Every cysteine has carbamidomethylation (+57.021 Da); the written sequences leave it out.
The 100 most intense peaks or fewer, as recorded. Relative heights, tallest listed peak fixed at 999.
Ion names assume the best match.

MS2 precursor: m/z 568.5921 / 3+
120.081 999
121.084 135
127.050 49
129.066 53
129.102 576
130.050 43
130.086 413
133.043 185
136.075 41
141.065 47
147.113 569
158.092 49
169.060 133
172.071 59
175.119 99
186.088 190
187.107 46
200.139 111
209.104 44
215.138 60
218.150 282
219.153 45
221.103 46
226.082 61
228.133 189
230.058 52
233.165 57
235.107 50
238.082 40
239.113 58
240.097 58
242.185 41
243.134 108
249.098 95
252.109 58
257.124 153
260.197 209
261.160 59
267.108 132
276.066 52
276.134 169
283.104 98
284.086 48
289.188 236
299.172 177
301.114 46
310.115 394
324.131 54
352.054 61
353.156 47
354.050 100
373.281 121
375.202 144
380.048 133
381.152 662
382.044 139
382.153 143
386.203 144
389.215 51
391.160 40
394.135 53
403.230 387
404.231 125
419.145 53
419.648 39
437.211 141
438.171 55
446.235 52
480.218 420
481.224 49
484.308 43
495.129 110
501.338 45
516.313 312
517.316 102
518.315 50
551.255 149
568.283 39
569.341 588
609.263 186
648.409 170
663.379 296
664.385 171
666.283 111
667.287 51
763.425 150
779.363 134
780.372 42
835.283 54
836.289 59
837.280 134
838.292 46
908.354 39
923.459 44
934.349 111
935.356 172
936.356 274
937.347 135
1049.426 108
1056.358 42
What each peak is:
147.113 y1
260.197 y2
373.281 y3
501.338 y4
648.409 y5
763.425 y6
923.459 y7
310.115 b2
381.152 b3
480.218 b4
609.263 b5
666.283 b6
391.160 b7²⁺
1056.358 b9
129.102 y1-H2O
130.086 y1-NH3
242.185 y2-H2O
484.308 y4-NH3
353.156 a3
437.211 int(HAVE)
120.081 imm F
133.043 imm C(cam)
121.084 imm F M+1
382.153 b3 M+1
481.224 b4 M+1
667.287 b6 M+1
Sequence: (+43.01)-EHAVEGDCDFQLLK (very likely, 85%)
Mods: carbamylation on the N-terminus
Monoisotopic mass: 1702.7621 Da
Share of listed intensity explained: 42%
Source protein: Alpha-2-HS-glycoprotein (AHSG, P02765)
Protein positions: 107-120
Organism: Homo sapiens
Observed mass: 1702.754 Da
Order not shown by the fragments: E1-H2

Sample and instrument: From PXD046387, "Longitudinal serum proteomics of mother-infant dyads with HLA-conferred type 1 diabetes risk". The sample was sourced from Homo sapiens. Serum diluted in 8 M urea, reduced (DTT), alkylated (IAA), trypsin digested, SepPak desalted; 500 ng on EASY-nLC 1200 with 40 cm C18 column, Q Exactive HF, data-dependent top-15 HCD. Sample details: material: serum; clinical group: HLA-conferred type 1 diabetes risk. Proteins were proteolysed with trypsin. The fragmentation method was HCD, and the measurements were made on Q Exactive HF.